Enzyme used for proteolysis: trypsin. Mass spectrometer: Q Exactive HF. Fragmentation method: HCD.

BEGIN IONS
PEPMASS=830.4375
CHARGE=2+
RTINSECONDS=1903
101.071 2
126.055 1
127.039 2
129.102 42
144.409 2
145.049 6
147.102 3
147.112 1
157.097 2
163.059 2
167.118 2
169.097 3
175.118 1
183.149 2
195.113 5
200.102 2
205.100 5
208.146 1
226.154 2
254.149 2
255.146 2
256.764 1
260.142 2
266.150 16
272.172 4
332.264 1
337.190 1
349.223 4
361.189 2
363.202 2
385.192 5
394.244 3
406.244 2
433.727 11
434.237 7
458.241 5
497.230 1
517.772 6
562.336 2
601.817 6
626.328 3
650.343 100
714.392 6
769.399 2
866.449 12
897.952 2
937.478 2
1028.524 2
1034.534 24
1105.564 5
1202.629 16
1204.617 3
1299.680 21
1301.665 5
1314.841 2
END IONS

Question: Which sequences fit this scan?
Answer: TMKPPAPAPPNASQPR
Match probability: 0.99
Could also be: none close

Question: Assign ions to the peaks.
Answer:
650.343 y13²⁺
1034.534 y10
1299.680 y13
266.150 int(PPA)
1202.629 y12
866.449 y8
433.727 y8²⁺
434.237 int(PPAPA)
714.392 y14²⁺
601.817 y12²⁺
517.772 y10²⁺
1105.564 y11
205.100 a2
458.241 b4
195.113 int(PP)
272.172 y2
394.244 int(KPPA)
626.328 b6
169.097 int(PA)
363.202 int(PPAP)
769.399 y7
937.478 y9
260.142 int(MK)
167.118 int(PP-CO)
255.146 y2-NH3
361.189 b3
101.071 imm Q
226.154 int(KP)
175.118 y1

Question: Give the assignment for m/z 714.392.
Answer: m/z 714.392, ion y14²⁺, the last 14 residues (KPPAPAPPNASQPR), charge 2+.